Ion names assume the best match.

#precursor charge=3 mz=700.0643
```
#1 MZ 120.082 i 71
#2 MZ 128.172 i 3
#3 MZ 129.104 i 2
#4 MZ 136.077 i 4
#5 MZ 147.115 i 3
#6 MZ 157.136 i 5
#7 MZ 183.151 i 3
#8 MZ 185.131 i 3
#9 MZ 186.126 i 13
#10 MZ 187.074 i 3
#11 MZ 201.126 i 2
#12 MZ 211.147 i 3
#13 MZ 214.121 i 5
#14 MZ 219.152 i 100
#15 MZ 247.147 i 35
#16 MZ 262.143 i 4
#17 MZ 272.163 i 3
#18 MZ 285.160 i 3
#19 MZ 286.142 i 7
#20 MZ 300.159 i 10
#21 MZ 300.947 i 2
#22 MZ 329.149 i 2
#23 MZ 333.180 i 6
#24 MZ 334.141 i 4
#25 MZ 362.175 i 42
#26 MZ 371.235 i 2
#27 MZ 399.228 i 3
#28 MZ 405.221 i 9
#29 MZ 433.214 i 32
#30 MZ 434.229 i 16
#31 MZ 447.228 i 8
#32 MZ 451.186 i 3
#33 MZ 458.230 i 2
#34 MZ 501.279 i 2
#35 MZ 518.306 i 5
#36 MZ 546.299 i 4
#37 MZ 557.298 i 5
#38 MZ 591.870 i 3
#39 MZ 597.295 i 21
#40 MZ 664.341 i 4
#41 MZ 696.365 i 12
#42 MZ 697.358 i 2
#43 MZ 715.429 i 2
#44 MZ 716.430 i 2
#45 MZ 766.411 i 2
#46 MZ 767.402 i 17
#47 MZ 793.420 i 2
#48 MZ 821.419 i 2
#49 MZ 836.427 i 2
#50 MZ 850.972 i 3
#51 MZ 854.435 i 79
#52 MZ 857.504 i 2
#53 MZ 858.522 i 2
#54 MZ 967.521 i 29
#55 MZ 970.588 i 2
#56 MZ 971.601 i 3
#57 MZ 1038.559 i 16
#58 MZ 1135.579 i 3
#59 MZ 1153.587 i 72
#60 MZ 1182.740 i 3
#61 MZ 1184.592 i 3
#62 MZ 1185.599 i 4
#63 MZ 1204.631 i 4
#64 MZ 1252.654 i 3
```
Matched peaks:
- 1204.631: y11
- 850.972: y16++
- 185.131: b2
- 157.136: a2
Best hit: LAGGVAVINVGAATETELKER (0.60)

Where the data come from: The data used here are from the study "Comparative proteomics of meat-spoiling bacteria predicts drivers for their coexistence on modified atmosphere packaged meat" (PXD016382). Conditions of this sample: material: bacterial cells; medium: meat simulation medium; time: exponential growth phase. Protein digestion was performed with trypsin. Fragment spectra were generated by HCD and measured on Q Exactive HF-X.